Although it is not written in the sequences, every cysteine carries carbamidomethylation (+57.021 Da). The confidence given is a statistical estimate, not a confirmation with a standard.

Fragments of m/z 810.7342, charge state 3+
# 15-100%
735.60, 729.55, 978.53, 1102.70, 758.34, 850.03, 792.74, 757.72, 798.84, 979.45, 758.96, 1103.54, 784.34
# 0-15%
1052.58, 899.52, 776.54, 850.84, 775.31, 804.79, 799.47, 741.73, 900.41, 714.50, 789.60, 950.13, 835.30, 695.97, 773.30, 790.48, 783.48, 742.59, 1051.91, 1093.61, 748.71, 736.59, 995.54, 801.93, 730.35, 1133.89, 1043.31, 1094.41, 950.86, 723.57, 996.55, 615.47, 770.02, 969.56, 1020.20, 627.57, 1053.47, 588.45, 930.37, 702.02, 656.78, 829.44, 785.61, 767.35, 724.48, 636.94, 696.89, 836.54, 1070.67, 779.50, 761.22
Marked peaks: 995.54 y8, 741.73 y14^2, 792.74 y15^2, 850.03 y16^2, 899.52 y17^2, 950.13 y18^2, 978.53 y19^2, 1102.70 y21^2, 735.60 y21^3, 798.84 b16^2, 714.50 b7-H2O, 829.44 b8-H2O, 789.60 b16-H2O^2, 804.79 precursor-H2O^3, 996.55 y8 M+1
Assignment: LLTM(+15.99)GTVDTGGGGCVCPEHVLLK
Reliability: 0.99
Runners-up: none in contention
Calculated mass: 2429.1753 Da
Bonds covered: 9 of 22
Taxon: Eubacterium limosum
Observed mass: 2429.181 Da
Residues whose order the peaks leave open: T3-M4, G10-V15, P17-K23

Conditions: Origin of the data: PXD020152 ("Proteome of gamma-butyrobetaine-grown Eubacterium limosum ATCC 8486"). The analysed material came from Eubacterium limosum. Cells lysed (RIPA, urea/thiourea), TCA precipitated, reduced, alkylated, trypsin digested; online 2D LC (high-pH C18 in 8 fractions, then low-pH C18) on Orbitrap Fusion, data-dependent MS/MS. Recorded for this sample: strain: ATCC 8486; genome: CP019962.1; material: cells; treatment: gamma-butyrobetaine as growth substrate; dose: 50 mM; medium: defined anaerobic low salt medium. Enzymatic digestion was performed using trypsin. Mass spectrometer used: Orbitrap Fusion. Expect fragment mass errors of up to 0.5 m/z.